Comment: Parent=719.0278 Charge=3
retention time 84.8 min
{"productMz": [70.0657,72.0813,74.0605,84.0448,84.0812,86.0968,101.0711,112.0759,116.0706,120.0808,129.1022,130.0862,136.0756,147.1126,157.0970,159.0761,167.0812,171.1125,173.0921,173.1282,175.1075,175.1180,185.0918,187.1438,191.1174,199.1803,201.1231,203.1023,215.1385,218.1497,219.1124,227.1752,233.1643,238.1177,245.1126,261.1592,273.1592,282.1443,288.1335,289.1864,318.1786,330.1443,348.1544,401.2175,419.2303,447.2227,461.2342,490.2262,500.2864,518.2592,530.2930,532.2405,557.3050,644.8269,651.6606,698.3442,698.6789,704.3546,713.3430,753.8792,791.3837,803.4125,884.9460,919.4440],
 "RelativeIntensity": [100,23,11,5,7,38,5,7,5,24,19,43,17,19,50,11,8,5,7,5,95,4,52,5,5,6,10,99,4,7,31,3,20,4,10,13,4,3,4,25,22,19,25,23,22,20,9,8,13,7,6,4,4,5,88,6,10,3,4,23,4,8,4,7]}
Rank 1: TTPSYVAFNDSERLIGDAAK
Reliability: almost certain
Not ruled out: none found
Theoretical neutral mass: 2154.0593 Da; Share of listed intensity explained: 77%; Bonds covered: 11 of 19; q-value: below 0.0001; Precursor neutral mass: 2154.062 Da
Matched peaks: 147.1126 [y1 +K], 74.0605 [y1++], 218.1497 [y2 +A], 289.1864 [y3 +A], 461.2342 [y5 +GD], 530.2930 [y10++], 644.8269 [y12++ +ND], 753.8792 [y14++ +AF], 803.4125 [y15++ +V], 884.9460 [y16++ +Y], 651.6606 [y18+++ +PS], 203.1023 [b2 +TT], 791.3837 [b14++], 129.1022 [y1-H2O], 130.0862 [y1-NH3], 201.1231 [y2-NH3], 185.0918 [b2-H2O], 282.1443 [b3-H2O], 532.2405 [b5-H2O], 175.1075 [a2], 171.1125 [internal VA], 191.1174 [internal AF-CO], 199.1803 [internal LI-CO], 219.1124 [internal AF], 227.1752 [internal LI], 318.1786 [internal VAF], 330.1443 [internal PSY-H2O], 348.1544 [internal PSY], 447.2227 [internal PSYV], 518.2592 [internal PSYVA], 70.0657 [imm(P)], 72.0813 [imm(V)], 84.0448 [imm(E-H2O)], 84.0812 [imm(K-NH3)], 86.0968 [imm(L/I)], 120.0808 [imm(F)], 136.0756 [imm(Y)]

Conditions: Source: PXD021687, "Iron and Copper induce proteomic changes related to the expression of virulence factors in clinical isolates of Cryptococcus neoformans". The sample was prepared from Cryptococcus neoformans VNI. Sample conditions: strain: clinical isolate 2807 (VNI); material: cytoplasmic protein extract of yeast cells; medium: minimal medium. The sample was digested using trypsin. MS instrument: Q Exactive HF.